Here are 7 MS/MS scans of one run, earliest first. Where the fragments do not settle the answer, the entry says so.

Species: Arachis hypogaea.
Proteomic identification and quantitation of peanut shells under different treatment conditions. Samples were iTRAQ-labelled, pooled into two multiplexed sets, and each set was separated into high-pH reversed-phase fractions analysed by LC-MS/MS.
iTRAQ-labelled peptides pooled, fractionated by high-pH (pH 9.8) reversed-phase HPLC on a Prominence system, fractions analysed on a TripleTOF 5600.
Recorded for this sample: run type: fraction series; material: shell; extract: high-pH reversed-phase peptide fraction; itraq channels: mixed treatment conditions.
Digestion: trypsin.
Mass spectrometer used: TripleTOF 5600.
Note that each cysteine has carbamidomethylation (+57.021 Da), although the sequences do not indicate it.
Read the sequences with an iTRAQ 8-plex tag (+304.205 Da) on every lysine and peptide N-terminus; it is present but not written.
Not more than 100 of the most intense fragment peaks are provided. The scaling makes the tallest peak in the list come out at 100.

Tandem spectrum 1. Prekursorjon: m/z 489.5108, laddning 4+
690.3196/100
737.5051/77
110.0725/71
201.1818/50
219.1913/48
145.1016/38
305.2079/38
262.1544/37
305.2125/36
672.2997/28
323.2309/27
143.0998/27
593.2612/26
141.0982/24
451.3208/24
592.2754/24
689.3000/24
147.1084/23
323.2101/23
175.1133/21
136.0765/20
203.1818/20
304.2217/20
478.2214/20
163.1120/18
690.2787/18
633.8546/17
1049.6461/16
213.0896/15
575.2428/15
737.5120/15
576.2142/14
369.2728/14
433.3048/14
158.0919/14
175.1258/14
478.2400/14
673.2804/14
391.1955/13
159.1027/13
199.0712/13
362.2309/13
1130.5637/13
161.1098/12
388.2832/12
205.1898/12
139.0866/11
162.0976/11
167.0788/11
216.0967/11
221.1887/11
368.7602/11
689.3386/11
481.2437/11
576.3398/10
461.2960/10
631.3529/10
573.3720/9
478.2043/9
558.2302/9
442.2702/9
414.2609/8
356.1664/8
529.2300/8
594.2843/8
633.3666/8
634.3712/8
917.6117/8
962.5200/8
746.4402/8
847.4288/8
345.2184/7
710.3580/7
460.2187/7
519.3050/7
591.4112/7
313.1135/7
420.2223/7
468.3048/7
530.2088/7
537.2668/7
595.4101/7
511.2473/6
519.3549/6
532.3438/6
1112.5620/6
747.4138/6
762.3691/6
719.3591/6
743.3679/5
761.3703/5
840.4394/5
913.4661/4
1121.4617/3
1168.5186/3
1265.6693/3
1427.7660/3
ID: KPTNTDPNSESR via the M+1 peak (80%); something unlisted (20%)
Identified fragments: {"262.1544": "y2", "391.1955": "y3", "478.2214": "y4", "592.2754": "y5", "737.5120": "b1", "468.3048": "b3^2", "1049.6461": "b4", "633.3666": "b6^2", "158.0919": "y1-NH3", "460.2187": "y4-H2O", "575.2428": "y5-NH3", "672.2997": "y6-NH3", "917.6117": "b3-H2O", "305.2125": "intact tag"}

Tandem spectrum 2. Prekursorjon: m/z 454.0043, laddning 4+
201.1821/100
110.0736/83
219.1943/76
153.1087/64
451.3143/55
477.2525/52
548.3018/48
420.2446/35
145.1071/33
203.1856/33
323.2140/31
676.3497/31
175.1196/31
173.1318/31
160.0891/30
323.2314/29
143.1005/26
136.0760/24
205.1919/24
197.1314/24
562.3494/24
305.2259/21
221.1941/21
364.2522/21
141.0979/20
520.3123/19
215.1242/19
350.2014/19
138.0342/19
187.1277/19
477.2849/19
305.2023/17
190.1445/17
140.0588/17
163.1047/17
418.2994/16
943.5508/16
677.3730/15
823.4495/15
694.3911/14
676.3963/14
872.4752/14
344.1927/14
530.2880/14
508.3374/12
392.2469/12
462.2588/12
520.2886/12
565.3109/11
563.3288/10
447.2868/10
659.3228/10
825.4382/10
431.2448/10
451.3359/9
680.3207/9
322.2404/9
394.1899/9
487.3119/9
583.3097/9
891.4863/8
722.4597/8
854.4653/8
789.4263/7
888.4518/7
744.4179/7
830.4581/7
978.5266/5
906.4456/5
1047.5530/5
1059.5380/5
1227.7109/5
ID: DGAQLTVEDQK via the M+1 peak (99%)
Calculated mass: 1810.9886 Da | Order taken from the database: T6-V7, D9-Q10
Identified fragments: {"451.3143": "y1", "694.3911": "y3", "823.4495": "y4", "420.2446": "b1", "477.2525": "b2", "548.3018": "b3", "676.3497": "b4", "789.4263": "b5", "562.3494": "y2-NH3", "676.3963": "y3-H2O", "677.3730": "y3-NH3", "530.2880": "b3-H2O", "659.3228": "b4-NH3", "872.4752": "b6-H2O", "392.2469": "a1", "520.3123": "a3"}

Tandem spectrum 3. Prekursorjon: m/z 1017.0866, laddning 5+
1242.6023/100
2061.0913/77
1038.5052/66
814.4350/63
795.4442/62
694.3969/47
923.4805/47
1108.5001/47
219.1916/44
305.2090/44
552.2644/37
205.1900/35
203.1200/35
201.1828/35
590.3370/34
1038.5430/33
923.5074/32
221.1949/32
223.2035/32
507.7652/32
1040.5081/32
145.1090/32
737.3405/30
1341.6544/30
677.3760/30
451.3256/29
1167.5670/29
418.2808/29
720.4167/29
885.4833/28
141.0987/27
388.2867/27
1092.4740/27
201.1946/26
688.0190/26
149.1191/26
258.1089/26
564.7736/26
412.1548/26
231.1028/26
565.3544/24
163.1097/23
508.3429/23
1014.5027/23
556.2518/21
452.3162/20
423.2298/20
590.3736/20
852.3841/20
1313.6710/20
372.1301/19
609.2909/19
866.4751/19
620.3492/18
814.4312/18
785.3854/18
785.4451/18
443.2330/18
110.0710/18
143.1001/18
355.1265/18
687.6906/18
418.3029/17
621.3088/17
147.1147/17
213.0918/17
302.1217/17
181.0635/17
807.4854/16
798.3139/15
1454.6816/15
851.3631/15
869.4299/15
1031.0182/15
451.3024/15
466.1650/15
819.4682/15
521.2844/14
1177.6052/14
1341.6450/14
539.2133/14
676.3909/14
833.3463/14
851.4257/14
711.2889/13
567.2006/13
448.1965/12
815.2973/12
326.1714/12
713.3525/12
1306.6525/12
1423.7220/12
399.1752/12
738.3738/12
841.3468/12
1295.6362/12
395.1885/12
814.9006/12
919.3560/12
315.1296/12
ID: IGN(+0.98)SHAEGGNVTADKPPVEEGQNQEMVTEASQEN(+0.98)GATENK (95%)
Calculated mass: 5080.4572 Da | Precursor mass error: -11.9 ppm | Order taken from the database: G2-N3, T12-D14, P16-V18, G21-S31
Identified fragments: {"451.3256": "y1", "565.3544": "y2", "694.3969": "y3", "795.4442": "y4", "866.4751": "y5", "923.5074": "y6", "1038.5430": "y7", "1167.5670": "y8", "1295.6362": "y9", "418.3029": "b1", "590.3370": "b3", "677.3760": "b4", "814.4350": "b5", "885.4833": "b6", "443.2330": "b6^2", "1014.5027": "b7", "507.7652": "b7^2", "564.7736": "b9^2", "1242.6023": "b10", "1341.6544": "b11", "814.9006": "b14^2", "2061.0913": "b15", "1031.0182": "b15^2", "687.6906": "b15^3", "1177.6052": "b18^2", "1306.6525": "b20^2", "676.3909": "y3-H2O", "713.3525": "b12-NH3^2", "1313.6710": "a11", "258.1089": "internal-AEG", "315.1296": "internal-EGQ", "326.1714": "internal-PVE", "552.2644": "internal-PPVEE", "720.4167": "internal-TADK", "110.0710": "immonium H", "305.2090": "intact tag", "688.0190": "b15^3 iso1"}

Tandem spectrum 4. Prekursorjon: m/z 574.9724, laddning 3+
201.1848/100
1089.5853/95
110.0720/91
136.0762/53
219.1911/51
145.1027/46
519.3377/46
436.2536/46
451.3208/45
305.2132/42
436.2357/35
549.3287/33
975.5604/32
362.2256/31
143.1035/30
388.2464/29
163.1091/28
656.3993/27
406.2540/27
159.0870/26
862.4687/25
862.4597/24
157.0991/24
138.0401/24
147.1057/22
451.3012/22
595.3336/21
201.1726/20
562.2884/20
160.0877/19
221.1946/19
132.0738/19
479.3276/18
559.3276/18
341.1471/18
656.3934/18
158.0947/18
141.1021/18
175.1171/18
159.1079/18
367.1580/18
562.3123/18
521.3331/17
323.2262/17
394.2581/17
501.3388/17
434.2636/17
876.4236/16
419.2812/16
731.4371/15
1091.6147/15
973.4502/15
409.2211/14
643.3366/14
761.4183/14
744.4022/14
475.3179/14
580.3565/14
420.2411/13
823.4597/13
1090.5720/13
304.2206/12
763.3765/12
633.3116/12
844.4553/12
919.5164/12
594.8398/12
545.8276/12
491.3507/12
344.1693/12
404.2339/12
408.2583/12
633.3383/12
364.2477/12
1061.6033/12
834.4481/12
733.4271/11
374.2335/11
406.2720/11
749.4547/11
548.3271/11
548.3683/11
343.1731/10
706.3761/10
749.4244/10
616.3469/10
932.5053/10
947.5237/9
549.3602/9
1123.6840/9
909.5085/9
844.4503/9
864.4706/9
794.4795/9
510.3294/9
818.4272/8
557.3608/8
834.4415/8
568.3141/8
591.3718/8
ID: MLLSPNEAASAGTR via the M+1 peak (98%)
Calculated mass: 1720.9085 Da | Order taken from the database: L3-S4, N6-E7, A9-T13
Identified fragments: {"175.1171": "y1", "562.2884": "y6", "633.3383": "y7", "876.4236": "y9", "436.2536": "b1", "549.3287": "b2", "749.4547": "b4", "1089.5853": "b7", "158.0947": "y1-NH3", "731.4371": "b4-H2O", "408.2583": "a1", "521.3331": "a2", "305.2132": "intact tag"}

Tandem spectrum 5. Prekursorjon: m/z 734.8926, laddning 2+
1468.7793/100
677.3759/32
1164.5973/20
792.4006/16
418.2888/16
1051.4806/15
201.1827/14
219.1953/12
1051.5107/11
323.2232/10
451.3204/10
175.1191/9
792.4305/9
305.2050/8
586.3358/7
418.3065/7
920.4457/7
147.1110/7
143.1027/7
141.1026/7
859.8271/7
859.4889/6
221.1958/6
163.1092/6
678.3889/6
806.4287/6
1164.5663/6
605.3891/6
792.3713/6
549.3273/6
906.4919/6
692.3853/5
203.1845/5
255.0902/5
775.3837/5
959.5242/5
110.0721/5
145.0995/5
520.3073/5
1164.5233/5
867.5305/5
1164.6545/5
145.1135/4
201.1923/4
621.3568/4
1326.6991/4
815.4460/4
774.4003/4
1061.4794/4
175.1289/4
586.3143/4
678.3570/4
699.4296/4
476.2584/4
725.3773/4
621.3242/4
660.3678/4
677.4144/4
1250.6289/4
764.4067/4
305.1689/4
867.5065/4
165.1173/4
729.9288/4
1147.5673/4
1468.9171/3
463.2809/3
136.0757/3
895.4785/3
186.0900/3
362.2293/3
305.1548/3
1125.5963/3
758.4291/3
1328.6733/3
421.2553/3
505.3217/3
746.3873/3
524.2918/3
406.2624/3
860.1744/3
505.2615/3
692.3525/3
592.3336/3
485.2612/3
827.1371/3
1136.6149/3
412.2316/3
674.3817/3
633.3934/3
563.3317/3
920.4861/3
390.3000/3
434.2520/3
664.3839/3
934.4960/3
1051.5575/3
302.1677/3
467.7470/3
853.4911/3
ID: IMQN(+0.98)NAAVFR (95%)
Calculated mass: 1467.7811 Da | Precursor mass error: -7.1 ppm | Order taken from the database: V8-F9
Identified fragments: {"175.1191": "y1", "421.2553": "y3", "563.3317": "y5", "677.3759": "y6", "792.4006": "y7", "920.4457": "y8", "1051.5107": "y9", "418.2888": "b1", "549.3273": "b2", "792.4305": "b4", "305.1548": "y2-NH3", "660.3678": "b3-NH3", "774.4003": "b4-H2O", "775.3837": "b4-NH3", "390.3000": "a1"}

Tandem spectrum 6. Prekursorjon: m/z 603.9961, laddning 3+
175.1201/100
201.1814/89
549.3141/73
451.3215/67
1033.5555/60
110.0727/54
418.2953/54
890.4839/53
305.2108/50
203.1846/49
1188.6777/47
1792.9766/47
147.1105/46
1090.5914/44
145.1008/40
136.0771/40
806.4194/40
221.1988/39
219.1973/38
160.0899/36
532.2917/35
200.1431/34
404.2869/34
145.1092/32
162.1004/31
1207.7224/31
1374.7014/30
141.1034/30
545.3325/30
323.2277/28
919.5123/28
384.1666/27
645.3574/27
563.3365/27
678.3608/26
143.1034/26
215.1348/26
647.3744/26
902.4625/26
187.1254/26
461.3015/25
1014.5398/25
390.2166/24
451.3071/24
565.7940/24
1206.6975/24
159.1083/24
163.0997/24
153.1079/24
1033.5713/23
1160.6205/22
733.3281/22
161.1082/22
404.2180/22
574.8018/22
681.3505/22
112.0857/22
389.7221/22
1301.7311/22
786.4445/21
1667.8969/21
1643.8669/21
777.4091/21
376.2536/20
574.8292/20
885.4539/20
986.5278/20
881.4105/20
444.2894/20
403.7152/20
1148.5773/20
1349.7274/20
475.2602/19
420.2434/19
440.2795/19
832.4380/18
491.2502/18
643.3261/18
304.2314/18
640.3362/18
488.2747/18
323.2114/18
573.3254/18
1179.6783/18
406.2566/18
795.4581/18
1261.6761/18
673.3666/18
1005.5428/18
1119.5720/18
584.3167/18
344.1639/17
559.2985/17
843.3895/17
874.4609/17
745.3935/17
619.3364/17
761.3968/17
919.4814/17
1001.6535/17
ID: RESELNNINFLR via the M+1 peak (99%)
Calculated mass: 1807.9847 Da | Order taken from the database: R1-E4, N7-I8
Identified fragments: {"175.1201": "y1", "549.3141": "y4", "890.4839": "y7", "806.4194": "b4", "403.7152": "b4^2", "919.5123": "b5", "1033.5555": "b6", "1374.7014": "b9", "761.3968": "b10^2", "532.2917": "y4-NH3", "986.5278": "y8-NH3", "573.3254": "b2-NH3", "565.7940": "b7-NH3^2", "112.0857": "immonium R-NH3", "305.2108": "intact tag", "404.2180": "b4^2 iso1"}

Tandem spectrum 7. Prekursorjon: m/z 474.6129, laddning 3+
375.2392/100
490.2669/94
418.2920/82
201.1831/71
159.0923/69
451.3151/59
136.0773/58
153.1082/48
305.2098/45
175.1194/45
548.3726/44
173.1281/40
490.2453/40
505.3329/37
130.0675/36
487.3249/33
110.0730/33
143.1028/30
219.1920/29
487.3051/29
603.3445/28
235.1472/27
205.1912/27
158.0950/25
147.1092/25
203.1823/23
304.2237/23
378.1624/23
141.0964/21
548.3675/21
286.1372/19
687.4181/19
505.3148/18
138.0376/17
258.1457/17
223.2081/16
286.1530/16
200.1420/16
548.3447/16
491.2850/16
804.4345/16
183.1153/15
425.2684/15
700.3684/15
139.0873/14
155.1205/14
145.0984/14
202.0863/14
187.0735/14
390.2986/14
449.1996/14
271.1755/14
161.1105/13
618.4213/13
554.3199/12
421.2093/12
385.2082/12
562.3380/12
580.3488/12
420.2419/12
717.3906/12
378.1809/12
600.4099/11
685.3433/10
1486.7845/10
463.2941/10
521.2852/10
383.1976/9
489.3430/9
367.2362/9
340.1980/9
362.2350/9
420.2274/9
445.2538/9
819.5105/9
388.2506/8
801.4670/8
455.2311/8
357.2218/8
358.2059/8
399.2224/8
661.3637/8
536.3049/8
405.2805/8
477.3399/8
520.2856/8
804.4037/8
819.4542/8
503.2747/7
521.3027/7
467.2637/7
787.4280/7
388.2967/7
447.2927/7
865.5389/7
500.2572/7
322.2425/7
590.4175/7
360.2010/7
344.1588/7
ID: LSLSNIN(+0.98)SLR (90%)
Calculated mass: 1420.8192 Da | Precursor mass error: -1.7 ppm | Order taken from the database: S8-L9
Identified fragments: {"175.1194": "y1", "375.2392": "y3", "490.2669": "y4", "603.3445": "y5", "717.3906": "y6", "804.4345": "y7", "418.2920": "b1", "505.3329": "b2", "618.4213": "b3", "819.5105": "b5", "158.0950": "y1-NH3", "271.1755": "y2-NH3", "357.2218": "y3-H2O", "358.2059": "y3-NH3", "700.3684": "y6-NH3", "487.3249": "b2-H2O", "600.4099": "b3-H2O", "801.4670": "b5-H2O", "390.2986": "a1", "477.3399": "a2", "590.4175": "a3"}